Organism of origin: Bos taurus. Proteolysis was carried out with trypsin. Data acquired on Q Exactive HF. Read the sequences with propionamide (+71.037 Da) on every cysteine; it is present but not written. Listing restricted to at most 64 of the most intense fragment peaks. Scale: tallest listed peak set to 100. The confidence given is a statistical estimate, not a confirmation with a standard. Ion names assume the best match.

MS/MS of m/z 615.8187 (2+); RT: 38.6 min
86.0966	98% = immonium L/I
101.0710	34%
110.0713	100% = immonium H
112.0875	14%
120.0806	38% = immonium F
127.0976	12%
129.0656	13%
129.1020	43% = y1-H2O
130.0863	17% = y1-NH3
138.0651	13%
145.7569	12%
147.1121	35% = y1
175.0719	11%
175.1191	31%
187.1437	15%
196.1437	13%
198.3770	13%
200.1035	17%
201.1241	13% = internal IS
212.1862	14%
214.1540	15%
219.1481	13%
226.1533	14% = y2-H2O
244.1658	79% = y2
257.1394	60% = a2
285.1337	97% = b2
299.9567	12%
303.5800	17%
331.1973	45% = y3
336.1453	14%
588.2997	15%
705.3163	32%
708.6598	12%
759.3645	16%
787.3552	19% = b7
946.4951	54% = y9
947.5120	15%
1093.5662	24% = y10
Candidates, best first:
* HFCGGTLISPK (confident)
Modifications: only the fixed ones
Calculated monoisotopic mass: 1229.6227 Da
Error: +0.1 ppm
Bond coverage: 6 of 10
Source protein: Plasminogen (PLG, P06868)
Residues: 607-617